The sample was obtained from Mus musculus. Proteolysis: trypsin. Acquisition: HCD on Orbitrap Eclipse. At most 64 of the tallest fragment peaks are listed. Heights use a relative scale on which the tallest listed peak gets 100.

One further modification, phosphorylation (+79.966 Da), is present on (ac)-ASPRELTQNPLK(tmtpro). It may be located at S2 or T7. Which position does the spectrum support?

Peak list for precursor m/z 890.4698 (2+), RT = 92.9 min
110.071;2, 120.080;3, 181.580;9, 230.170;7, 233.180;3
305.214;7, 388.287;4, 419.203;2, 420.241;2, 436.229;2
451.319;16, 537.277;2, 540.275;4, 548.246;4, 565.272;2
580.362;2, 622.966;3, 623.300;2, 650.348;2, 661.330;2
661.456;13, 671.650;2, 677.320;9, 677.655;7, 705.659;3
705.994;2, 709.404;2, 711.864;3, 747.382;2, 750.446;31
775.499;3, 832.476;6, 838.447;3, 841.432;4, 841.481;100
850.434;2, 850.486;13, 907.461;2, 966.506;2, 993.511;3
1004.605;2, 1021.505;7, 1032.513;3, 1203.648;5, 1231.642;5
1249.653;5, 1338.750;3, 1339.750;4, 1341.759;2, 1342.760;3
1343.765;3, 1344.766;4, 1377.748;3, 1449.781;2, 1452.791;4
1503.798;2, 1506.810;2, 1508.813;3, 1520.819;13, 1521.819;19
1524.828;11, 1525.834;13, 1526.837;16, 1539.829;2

Modification at S2 explains y_10++ at 750.446 and y_6 at 1004.605; modification at T7 does not. It is on S2, making the peptide (ac)-AS(ph)PRELTQNPLK(tmtpro).

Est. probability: 0.99
Fragment annotation:
- intact tag, 305.214
- b_4-H3PO4, 436.229
- y_1, 451.319
- b_5-H3PO4, 565.272
- y_3, 661.456
- y_10++, 750.446
- y_4, 775.499
- parent-H3PO4++, 841.481
- b_8-H3PO4, 907.461
- y_6, 1004.605
- b_9-H3PO4, 1021.505
- b_11-H3PO4, 1231.642